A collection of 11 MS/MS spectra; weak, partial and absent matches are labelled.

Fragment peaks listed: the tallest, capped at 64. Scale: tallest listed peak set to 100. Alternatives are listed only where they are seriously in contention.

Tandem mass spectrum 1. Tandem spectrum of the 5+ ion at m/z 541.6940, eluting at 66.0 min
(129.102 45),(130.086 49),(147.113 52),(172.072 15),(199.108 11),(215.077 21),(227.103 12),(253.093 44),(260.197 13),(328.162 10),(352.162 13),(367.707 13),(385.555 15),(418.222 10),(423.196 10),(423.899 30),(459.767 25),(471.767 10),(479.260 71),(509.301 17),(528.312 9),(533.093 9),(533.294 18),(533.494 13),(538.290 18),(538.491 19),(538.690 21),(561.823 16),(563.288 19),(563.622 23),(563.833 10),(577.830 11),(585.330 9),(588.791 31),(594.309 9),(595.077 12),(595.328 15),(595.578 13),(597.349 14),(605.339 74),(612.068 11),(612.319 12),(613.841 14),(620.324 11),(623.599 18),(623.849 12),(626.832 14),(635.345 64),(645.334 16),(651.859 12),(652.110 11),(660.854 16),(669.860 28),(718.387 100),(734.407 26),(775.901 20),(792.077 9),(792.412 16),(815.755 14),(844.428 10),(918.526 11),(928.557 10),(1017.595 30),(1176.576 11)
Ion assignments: {"147.113": "y(1) +K", "260.197": "y(2) +L", "928.557": "y(8)", "561.823": "y(10)(2+) +GH", "605.339": "y(11)(2+) +S", "669.860": "y(12)(2+) +E", "718.387": "y(13)(2+) +P", "479.260": "y(13)(3+)", "775.901": "y(14)(2+) +D", "844.428": "y(15)(2+) +H", "563.288": "y(15)(3+)", "215.077": "b(2) +[Carbamyl]-GN", "328.162": "b(3) +L", "597.349": "b(5) +IR", "734.407": "b(6) +H", "367.707": "b(6)(2+)", "918.526": "b(8) +LA", "459.767": "b(8)(2+)", "1017.595": "b(9) +V", "509.301": "b(9)(2+)", "577.830": "b(10)(2+) +H", "385.555": "b(10)(3+)", "635.345": "b(11)(2+) +D", "423.899": "b(11)(3+)", "792.077": "b(21)(3+)", "815.755": "b(22)(3+) +A", "129.102": "y(1)-H2O", "130.086": "y(1)-NH3", "660.854": "y(12)-H2O(2+)", "626.832": "b(11)-NH3(2+)", "538.290": "precursor-NH3(5+)", "199.108": "internal-PE-CO", "227.103": "internal-PE", "253.093": "internal-HD", "352.162": "internal-VHD", "423.196": "internal-AVHD", "538.491": "precursor-NH3(5+)+i", "538.690": "precursor-NH3(5+)+2i", "563.622": "y(15)(3+)+i", "792.412": "b(21)(3+)+i"}
Ranked matches: {"[Carbamyl]-GNLIRHLAVHDPESGHQERALALK": "highly likely, 85%", "anything else": "less likely, 15%"}

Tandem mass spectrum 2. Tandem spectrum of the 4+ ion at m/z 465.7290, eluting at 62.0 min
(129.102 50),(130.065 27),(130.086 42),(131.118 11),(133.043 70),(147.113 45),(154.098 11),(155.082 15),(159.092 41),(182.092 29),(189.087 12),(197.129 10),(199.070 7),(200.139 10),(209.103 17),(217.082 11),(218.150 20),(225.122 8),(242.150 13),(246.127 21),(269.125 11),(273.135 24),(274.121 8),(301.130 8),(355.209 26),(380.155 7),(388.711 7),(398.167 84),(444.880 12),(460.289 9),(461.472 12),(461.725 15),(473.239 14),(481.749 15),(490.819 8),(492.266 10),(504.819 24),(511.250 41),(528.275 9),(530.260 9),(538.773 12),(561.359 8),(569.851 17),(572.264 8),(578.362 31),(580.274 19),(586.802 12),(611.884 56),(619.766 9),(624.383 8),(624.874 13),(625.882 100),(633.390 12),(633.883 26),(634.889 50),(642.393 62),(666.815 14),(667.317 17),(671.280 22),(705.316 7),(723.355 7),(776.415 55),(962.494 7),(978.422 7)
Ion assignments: {"147.113": "y(1) +K", "218.150": "y(2) +A", "355.209": "y(3) +H", "492.266": "y(4) +H", "776.415": "y(8)", "388.711": "y(8)(2+)", "962.494": "y(9) +W", "481.749": "y(9)(2+)", "538.773": "y(10)(2+) +N", "269.125": "b(3) +QAS[Dehydrated]", "398.167": "b(4) +E", "511.250": "b(5) +I", "671.280": "b(6) +C[Carbamidomethyl]", "129.102": "y(1)-H2O", "130.086": "y(1)-NH3", "200.139": "y(2)-H2O", "473.239": "y(9)-NH3(2+)", "530.260": "y(10)-NH3(2+)", "586.802": "y(11)-NH3(2+)", "666.815": "y(12)-NH3(2+)", "723.355": "y(13)-NH3(2+)", "182.092": "b(2)-H2O", "380.155": "b(4)-H2O", "461.472": "precursor-NH3(4+)", "301.130": "internal-WGG", "133.043": "immonium C(cam)", "159.092": "immonium W", "461.725": "precursor-NH3(4+)+i", "667.317": "y(12)-NH3(2+)+i"}
Ranked matches: {"QAS[Dehydrated]EIC[Carbamidomethyl]INWGGGLHHAK": "about even, 45%", "QASE[Dehydrated]IC[Carbamidomethyl]INWGGGLHHAK": "about even, 40%", "anything else": "less likely, 15%"}

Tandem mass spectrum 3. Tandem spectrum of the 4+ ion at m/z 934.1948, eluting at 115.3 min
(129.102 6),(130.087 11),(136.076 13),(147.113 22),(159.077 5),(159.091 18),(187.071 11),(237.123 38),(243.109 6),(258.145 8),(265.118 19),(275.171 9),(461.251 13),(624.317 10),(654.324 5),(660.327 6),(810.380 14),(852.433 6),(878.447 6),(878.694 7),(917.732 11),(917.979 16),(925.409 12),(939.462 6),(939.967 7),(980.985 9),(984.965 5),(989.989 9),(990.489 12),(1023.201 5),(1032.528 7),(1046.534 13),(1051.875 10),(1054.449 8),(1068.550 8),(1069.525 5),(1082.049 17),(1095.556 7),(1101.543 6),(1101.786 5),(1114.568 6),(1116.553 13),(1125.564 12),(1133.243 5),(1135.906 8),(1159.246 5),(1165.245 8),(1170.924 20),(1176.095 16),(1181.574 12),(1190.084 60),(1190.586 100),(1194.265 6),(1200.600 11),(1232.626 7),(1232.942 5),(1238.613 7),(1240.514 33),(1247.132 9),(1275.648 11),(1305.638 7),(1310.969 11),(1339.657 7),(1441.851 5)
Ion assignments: {"147.113": "y(1) +K", "275.171": "y(2) +Q", "461.251": "y(3) +W", "624.317": "y(4) +Y", "810.380": "y(6) +GE", "925.409": "y(7) +D", "1054.449": "y(8) +E", "1240.514": "y(10) +GE", "939.462": "b(14)(2+)", "989.989": "b(15)(2+) +T", "660.327": "b(15)(3+)", "1046.534": "b(16)(2+) +I", "1082.049": "b(17)(2+) +A", "1125.564": "b(18)(2+) +S", "1190.084": "b(19)(2+) +E", "1339.657": "b(22)(2+) +IGE", "129.102": "y(1)-H2O", "130.087": "y(1)-NH3", "258.145": "y(2)-NH3", "980.985": "b(15)-H2O(2+)", "1116.553": "b(18)-H2O(2+)", "1181.574": "b(19)-NH3(2+)", "159.077": "internal-AS", "187.071": "internal-GE", "136.076": "immonium Y", "159.091": "immonium W", "939.967": "b(14)(2+)+i", "990.489": "b(15)(2+)+i", "1190.586": "b(19)(2+)+i"}
Ranked matches: {"NNFQQEYWRRGLWVTIASEIGEEDGEYWQK with an M+2 precursor": "highly likely, 90%"}

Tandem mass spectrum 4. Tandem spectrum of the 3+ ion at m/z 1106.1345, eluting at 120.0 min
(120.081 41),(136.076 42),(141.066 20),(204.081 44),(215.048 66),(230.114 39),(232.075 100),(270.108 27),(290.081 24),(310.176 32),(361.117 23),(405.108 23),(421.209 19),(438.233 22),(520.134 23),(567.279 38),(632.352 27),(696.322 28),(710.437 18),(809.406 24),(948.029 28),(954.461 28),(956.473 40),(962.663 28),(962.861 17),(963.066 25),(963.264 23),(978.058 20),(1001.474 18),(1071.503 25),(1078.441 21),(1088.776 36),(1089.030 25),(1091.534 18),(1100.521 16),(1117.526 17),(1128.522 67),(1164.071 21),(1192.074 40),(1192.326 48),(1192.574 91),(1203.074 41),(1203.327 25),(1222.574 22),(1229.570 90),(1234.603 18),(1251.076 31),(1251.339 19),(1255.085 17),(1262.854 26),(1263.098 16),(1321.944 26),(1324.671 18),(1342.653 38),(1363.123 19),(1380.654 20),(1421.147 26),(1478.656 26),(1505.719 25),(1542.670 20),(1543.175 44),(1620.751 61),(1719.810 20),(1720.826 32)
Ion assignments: {"310.176": "y(2) +YK", "438.233": "y(3) +Q", "567.279": "y(4) +E", "696.322": "y(5) +E", "809.406": "y(6) +L", "956.473": "y(7) +F", "1071.503": "y(8) +D", "1128.522": "y(9) +G", "1229.570": "y(10) +T", "1342.653": "y(11) +L", "1505.719": "y(12) +Y", "1620.751": "y(13) +D", "1719.810": "y(14) +V", "1255.085": "y(20)(2+)", "1363.123": "y(22)(2+) +SE", "1542.670": "y(25)(2+) +EDD", "232.075": "b(2) +AC[Carbamidomethyl]", "361.117": "b(3) +E", "421.209": "y(3)-NH3", "204.081": "a(2)", "290.081": "internal-C[Carbamidomethyl]E", "405.108": "internal-C[Carbamidomethyl]ED", "520.134": "internal-C[Carbamidomethyl]EDD", "120.081": "immonium F", "136.076": "immonium Y", "1543.175": "y(25)(2+)+i", "1720.826": "y(14)+i"}
Ranked matches: {"AC[Carbamidomethyl]EDDSEFNDYHLVDYLTGDFLEEQYK with an M+1 precursor": "almost certain, 98%"}

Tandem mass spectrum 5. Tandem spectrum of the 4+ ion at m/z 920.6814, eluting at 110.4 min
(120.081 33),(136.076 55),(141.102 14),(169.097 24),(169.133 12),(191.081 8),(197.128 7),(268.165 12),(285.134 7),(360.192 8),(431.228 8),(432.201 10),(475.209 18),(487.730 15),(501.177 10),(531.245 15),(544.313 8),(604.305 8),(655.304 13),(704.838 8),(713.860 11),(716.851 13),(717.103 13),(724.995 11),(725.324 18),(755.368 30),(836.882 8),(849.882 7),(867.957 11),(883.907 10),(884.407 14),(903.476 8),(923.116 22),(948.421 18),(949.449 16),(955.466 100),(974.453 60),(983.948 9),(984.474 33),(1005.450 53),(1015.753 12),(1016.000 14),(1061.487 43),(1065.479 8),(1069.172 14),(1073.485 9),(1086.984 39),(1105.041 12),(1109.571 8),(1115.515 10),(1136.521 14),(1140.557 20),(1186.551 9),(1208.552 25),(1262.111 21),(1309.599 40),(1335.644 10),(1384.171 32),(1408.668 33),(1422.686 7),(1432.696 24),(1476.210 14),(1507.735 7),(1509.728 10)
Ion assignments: {"604.305": "y(5)", "974.453": "y(9)", "487.730": "y(9)(2+)", "1061.487": "y(10) +S", "531.245": "y(10)(2+)", "1208.552": "y(11) +F", "1309.599": "y(12) +T", "655.304": "y(12)(2+)", "1408.668": "y(13) +V", "704.838": "y(13)(2+)", "1507.735": "y(14) +V", "1069.172": "y(28)(3+)", "191.081": "b(1) +[Carbamyl]-F", "475.209": "b(3) +FH", "1422.686": "b(11)", "1509.728": "b(12) +S", "755.368": "b(12)(2+)", "883.907": "b(14)(2+) +PC[Carbamidomethyl]", "948.421": "b(15)(2+) +E", "1005.450": "b(16)(2+) +N", "1086.984": "b(17)(2+) +Y", "724.995": "b(17)(3+)", "1136.521": "b(18)(2+) +V", "884.407": "y(16)-NH3(2+)", "285.134": "internal-FH", "501.177": "internal-PC[Carbamidomethyl]EN", "120.081": "immonium F", "136.076": "immonium Y", "725.324": "b(17)(3+)+i"}
Ranked matches: {"[Carbamyl]-FFHPEARFISFSPC[Carbamidomethyl]ENYVVTFSPTGDRGEDK": "less likely, 35%", "anything else": "more likely than not, 65%"}

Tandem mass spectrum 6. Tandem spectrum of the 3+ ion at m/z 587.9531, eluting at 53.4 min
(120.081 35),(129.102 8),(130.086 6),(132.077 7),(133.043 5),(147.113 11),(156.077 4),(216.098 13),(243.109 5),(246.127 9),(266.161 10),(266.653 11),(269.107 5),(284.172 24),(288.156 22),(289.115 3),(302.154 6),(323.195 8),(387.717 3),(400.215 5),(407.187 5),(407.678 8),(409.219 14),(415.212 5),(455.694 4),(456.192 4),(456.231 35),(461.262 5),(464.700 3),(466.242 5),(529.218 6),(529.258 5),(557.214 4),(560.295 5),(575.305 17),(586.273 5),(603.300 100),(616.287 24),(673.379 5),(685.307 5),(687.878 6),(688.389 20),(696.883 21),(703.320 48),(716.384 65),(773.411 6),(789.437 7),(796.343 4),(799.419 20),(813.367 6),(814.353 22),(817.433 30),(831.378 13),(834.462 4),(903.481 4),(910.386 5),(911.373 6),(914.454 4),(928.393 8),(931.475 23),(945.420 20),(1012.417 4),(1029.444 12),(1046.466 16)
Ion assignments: {"147.113": "y(1) +K", "284.172": "y(2) +H", "415.212": "y(3) +M", "529.258": "y(4) +N", "616.287": "y(5) +S", "703.320": "y(6) +S", "831.378": "y(7) +Q", "945.420": "y(8) +N", "1046.466": "y(9) +T", "456.231": "b(4)", "603.300": "b(5) +F", "302.154": "b(5)(2+)", "716.384": "b(6) +L", "817.433": "b(7) +T", "409.219": "b(7)(2+)", "931.475": "b(8) +N", "466.242": "b(8)(2+)", "129.102": "y(1)-H2O", "130.086": "y(1)-NH3", "266.161": "y(2)-H2O", "685.307": "y(6)-H2O", "813.367": "y(7)-H2O", "814.353": "y(7)-NH3", "407.187": "y(7)-H2O(2+)", "407.678": "y(7)-NH3(2+)", "928.393": "y(8)-NH3", "464.700": "y(8)-NH3(2+)", "1029.444": "y(9)-NH3", "586.273": "b(5)-NH3", "799.419": "b(7)-H2O", "400.215": "b(7)-H2O(2+)", "914.454": "b(8)-NH3", "575.305": "a(5)", "688.389": "a(6)", "789.437": "a(7)", "903.481": "a(8)", "216.098": "internal-TN", "243.109": "internal-NQ", "269.107": "internal-MH", "289.115": "internal-SSN", "120.081": "immonium F"}
Ranked matches: {"[Carbamyl]-AARNFLTNQSSNMHK": "highly likely, 90%"}

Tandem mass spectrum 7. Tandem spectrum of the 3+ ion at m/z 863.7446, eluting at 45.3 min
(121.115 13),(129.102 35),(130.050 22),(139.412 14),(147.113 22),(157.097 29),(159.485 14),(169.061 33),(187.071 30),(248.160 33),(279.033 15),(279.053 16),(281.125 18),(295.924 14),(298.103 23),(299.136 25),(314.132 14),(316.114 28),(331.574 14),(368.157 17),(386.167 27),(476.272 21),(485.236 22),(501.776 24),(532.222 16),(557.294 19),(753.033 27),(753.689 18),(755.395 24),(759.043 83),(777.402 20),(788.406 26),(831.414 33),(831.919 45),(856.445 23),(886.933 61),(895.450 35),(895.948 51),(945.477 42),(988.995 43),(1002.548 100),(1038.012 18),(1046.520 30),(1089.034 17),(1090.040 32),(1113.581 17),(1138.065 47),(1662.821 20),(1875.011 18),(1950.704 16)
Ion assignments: {"147.113": "y(1) +K", "248.160": "y(2) +T", "476.272": "y(4) +EV", "777.402": "y(7) +N[Deamidated]SV", "1002.548": "y(9) +PK", "501.776": "y(9)(2+)", "831.414": "y(15)(2+)", "895.450": "y(16)(2+) +Q", "1089.034": "y(20)(2+)", "187.071": "b(2) +EG", "316.114": "b(3) +E", "129.102": "y(1)-H2O", "1113.581": "y(10)-NH3", "557.294": "y(10)-NH3(2+)", "886.933": "y(16)-NH3(2+)", "169.061": "b(2)-H2O", "298.103": "b(3)-H2O", "281.125": "internal-PSN-H2O", "299.136": "internal-PSN", "386.167": "internal-PSNS", "485.236": "internal-PSNSV", "831.919": "y(15)(2+)+i", "895.948": "y(16)(2+)+i"}
Ranked matches: {"EGEPSNSVQSTDEVQPKN[Deamidated]SVEVTK": "highly likely, 85%", "anything else": "less likely, 15%"}

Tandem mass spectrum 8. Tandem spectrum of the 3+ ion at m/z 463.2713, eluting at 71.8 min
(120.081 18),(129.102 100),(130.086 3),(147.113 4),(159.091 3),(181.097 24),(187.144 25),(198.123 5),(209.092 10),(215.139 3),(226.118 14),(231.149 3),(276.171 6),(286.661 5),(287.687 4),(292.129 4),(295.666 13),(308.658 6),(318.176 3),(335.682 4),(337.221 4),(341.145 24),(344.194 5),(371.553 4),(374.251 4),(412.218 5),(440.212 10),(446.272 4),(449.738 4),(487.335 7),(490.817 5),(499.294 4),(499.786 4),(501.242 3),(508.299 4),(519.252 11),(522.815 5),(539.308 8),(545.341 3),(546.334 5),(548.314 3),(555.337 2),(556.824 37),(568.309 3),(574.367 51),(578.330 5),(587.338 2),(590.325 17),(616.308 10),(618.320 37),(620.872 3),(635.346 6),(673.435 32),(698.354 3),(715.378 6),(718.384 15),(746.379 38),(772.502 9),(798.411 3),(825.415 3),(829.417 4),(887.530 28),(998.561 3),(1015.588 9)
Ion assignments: {"147.113": "y(1) +K", "374.251": "y(3) +RA", "487.335": "y(4) +I", "574.367": "y(5) +S", "287.687": "y(5)(2+)", "673.435": "y(6) +V", "337.221": "y(6)(2+)", "772.502": "y(7) +V", "887.530": "y(8) +D", "1015.588": "y(9) +Q", "508.299": "y(9)(2+)", "556.824": "y(10)(2+) +P", "371.553": "y(10)(3+)", "620.872": "y(11)(2+) +K", "276.171": "b(2) +FK", "616.308": "b(5) +PQD", "308.658": "b(5)(2+)", "715.378": "b(6) +V", "129.102": "y(1)-H2O", "130.086": "y(1)-NH3", "998.561": "y(9)-NH3", "499.294": "y(9)-H2O(2+)", "499.786": "y(9)-NH3(2+)", "548.314": "y(10)-NH3(2+)", "698.354": "b(6)-NH3", "341.145": "internal-PQD", "440.212": "internal-PQDV", "120.081": "immonium F"}
Ranked matches: {"FKPQDVVSIRAK": "almost certain, 99%"}

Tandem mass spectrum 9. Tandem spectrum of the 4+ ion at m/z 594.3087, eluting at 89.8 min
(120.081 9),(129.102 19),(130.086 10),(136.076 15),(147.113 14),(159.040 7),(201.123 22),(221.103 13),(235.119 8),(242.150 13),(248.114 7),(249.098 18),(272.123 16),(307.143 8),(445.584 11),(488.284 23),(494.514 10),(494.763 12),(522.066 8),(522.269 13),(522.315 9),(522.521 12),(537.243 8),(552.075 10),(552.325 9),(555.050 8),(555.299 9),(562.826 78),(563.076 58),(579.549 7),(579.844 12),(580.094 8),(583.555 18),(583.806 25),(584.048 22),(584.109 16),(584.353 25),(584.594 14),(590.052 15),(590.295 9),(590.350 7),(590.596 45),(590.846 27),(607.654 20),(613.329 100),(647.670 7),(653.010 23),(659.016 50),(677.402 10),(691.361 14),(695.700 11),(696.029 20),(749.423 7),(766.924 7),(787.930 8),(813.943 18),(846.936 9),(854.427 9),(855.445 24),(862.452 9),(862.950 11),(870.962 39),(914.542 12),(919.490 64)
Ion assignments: {"147.113": "y(1) +K", "307.143": "y(2) +C[Carbamidomethyl]", "749.423": "y(12)(2+)", "813.943": "y(13)(2+) +E", "870.962": "y(14)(2+) +N", "919.490": "y(15)(2+) +P", "613.329": "y(15)(3+)", "659.016": "y(16)(3+) +H", "494.514": "y(16)(4+)", "159.040": "b(1) +[Carbamyl]-D", "272.123": "b(2) +L", "537.243": "b(4) +QH", "129.102": "y(1)-H2O", "130.086": "y(1)-NH3", "862.452": "y(14)-NH3(2+)", "590.052": "precursor-NH3(4+)", "120.081": "immonium F", "494.763": "y(16)(4+)+i", "862.950": "y(14)-NH3(2+)+i"}
Ranked matches: {"[Carbamyl]-DLQHPNEFIRGSTLRFLC[Carbamidomethyl]K": "highly likely, 85%", "anything else": "less likely, 15%"}

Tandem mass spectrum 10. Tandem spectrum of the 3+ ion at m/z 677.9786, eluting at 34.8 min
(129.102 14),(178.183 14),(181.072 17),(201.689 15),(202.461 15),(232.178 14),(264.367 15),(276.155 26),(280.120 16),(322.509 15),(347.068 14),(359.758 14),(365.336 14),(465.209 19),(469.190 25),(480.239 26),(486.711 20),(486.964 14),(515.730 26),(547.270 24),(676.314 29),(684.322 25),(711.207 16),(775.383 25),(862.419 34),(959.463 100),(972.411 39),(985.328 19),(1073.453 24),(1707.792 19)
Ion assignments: {"276.155": "y(2) +EK", "547.270": "y(5) +GVD", "676.314": "y(6) +E", "775.383": "y(7) +V", "862.419": "y(8) +S", "959.463": "y(9) +P", "480.239": "y(9)(2+)", "181.072": "b(1) +[Carbamyl]-H", "972.411": "b(9)", "486.711": "b(9)(2+)", "1073.453": "b(10) +T", "129.102": "y(1)-H2O"}
Ranked matches: {"[Carbamyl]-HSRATSSSDTPSVEGVDEK": "less likely, 35%", "anything else": "more likely than not, 65%"}

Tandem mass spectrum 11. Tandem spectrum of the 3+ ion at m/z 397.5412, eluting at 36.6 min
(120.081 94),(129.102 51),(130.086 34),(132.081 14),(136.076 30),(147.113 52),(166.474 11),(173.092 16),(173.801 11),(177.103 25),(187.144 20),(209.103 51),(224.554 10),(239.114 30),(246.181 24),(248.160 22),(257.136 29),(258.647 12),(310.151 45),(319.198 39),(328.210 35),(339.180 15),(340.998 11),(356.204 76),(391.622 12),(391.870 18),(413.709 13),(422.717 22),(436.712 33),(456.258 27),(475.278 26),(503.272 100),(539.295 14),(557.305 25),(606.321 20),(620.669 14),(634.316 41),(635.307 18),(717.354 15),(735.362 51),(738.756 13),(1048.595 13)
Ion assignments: {"147.113": "y(1) +K", "248.160": "y(2) +T", "319.198": "y(3) +A", "456.258": "y(4) +H", "557.305": "y(5) +T", "257.136": "b(2) +[Carbamyl]-GR", "356.204": "b(3) +V", "503.272": "b(4) +F", "634.316": "b(5) +M", "735.362": "b(6) +T", "436.712": "b(7)(2+) +H", "129.102": "y(1)-H2O", "130.086": "y(1)-NH3", "539.295": "y(5)-H2O", "339.180": "b(3)-NH3", "717.354": "b(6)-H2O", "328.210": "a(3)", "475.278": "a(4)", "606.321": "a(5)", "391.870": "precursor-NH3(3+)", "173.092": "internal-AT", "209.103": "internal-HA", "239.114": "internal-TH", "310.151": "internal-THA", "120.081": "immonium F"}
Ranked matches: {"[Carbamyl]-GRVFMTHATK": "highly likely, 85%", "anything else": "less likely, 15%"}

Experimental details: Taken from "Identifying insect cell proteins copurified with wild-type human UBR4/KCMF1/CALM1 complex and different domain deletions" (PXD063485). The sample under study is from Trichoplusia ni. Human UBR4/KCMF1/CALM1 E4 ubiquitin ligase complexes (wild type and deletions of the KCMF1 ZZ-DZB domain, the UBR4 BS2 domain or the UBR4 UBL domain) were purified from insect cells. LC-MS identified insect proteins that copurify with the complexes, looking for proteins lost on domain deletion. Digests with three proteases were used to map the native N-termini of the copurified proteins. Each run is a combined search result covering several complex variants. The sample: strain: High Five cells; material: purified recombinant human UBR4/KCMF1/CALM1 complex with copurified insect proteins; extract: HisTrap affinity and size-exclusion purification. Proteolysis: trypsin. Peptides were fragmented with HCD and the spectra were recorded on Orbitrap Exploris 480.